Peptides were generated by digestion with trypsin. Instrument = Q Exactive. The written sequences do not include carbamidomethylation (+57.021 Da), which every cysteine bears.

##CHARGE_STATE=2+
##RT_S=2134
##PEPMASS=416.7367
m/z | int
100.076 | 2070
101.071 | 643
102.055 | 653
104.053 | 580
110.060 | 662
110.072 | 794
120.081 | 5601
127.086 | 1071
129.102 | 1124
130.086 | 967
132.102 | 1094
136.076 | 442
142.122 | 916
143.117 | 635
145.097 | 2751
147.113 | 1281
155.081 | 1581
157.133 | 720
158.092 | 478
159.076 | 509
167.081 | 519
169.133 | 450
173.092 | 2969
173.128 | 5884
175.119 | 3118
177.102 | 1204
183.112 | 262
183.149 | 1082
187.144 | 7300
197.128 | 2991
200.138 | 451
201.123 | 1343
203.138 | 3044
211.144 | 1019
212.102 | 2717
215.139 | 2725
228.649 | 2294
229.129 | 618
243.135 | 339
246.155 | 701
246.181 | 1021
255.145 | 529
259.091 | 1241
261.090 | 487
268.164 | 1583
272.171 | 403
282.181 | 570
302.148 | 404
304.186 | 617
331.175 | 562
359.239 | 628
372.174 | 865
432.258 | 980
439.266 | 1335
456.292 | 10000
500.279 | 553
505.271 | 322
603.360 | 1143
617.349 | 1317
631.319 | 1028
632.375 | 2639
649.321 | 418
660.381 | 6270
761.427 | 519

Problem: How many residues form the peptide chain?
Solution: It contains 8 residues.

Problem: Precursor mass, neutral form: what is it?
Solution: Multiplying (m/z − 1.00728) by 2 gives a neutral mass of 831.459 Da.

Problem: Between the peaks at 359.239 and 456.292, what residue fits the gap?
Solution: Gap: 97.053 | Match: proline (P) | Residue mass: 97.053

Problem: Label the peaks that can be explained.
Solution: 175.119 = y1, 246.155 = y2, 359.239 = y3, 456.292 = y4, 228.649 = y4++, 603.360 = y5, 660.381 = y6, 761.427 = y7, 173.092 = b2, 158.092 = y1-NH3, 229.129 = y2-NH3, 439.266 = y4-NH3, 155.081 = b2-H2O, 212.102 = b3-H2O, 145.097 = a2, 159.076 = TG internal, 183.149 = PI-CO internal, 211.144 = PI internal, 282.181 = PIA internal, 302.148 = GFP internal, 120.081 = imm(F)

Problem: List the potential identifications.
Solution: ATGFPIAR
Certainty: 0.99
Could also be: none

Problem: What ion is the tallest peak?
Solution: The signal at m/z 456.292 is annotated y4: the last 4 residues (PIAR), charge 1+.

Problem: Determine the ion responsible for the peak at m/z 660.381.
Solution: m/z 660.381 is due to y6, that is, the last 6 residues (GFPIAR), charge 1+.

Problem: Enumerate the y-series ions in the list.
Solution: y1, y2, y3, y4, y5, y6 and y7.